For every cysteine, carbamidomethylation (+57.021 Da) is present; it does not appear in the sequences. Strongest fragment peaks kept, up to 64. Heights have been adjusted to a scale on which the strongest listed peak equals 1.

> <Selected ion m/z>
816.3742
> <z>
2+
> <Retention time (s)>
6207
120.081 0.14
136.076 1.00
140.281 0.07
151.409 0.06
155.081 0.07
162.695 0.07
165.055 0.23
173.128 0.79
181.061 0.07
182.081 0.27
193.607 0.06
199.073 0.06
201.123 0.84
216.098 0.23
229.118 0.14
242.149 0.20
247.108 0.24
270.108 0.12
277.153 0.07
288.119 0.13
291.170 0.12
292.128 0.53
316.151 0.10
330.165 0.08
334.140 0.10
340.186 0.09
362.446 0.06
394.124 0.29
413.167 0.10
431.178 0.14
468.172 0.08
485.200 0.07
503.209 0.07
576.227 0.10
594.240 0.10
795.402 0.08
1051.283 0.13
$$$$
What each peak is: y1 at 182.081, b2 at 201.123, b3 at 316.151, b4 at 431.178, b5 at 594.240, y2-H2O at 292.128, b4-H2O at 413.167, b5-H2O at 576.227, a2 at 173.128, internal-SQ at 216.098, internal-LD at 229.118, internal-LQ at 242.149, internal-ATD-H2O at 270.108, internal-YI at 277.153, internal-ATD at 288.119, internal-TDL at 330.165, internal-DDY at 394.124, imm. Y at 136.076
Best match: SLDDYISQATDLQY 90%
Modified residues: none
Molecular formula: C71H106N16O28
Calculated monoisotopic mass: 1630.7362 Da
Matched intensity: 74%
Backbone bonds with an ion: 5 of 13
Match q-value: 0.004
Protein match: Protein SSO2 (SSO2, P39926)
Position in protein: 83-96
Measured neutral mass: 1630.734 Da
Order not shown by the fragments: S1-L2, I6-Q13

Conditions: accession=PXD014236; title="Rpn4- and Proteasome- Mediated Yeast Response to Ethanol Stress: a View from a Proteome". The sample material stems from Saccharomyces cerevisiae. Recorded for this sample: medium: YPD. Digestion was done with trypsin. For these measurements the instrument was Q Exactive HF.